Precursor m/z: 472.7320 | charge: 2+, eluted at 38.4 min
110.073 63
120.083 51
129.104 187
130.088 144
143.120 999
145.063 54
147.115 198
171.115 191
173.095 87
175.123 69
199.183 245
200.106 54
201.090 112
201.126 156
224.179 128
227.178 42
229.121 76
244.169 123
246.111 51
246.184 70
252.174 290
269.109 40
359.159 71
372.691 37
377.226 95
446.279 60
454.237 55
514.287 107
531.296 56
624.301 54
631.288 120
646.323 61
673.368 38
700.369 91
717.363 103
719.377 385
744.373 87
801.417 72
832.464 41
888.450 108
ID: unidentified
Measured neutral mass: 943.449 Da

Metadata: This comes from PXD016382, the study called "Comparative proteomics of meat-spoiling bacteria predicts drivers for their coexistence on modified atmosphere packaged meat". Experimental condition: material: bacterial cells; medium: meat simulation medium; time: exponential growth phase. enzyme=trypsin. The instrument in this experiment was Q Exactive HF-X; ions were fragmented by HCD.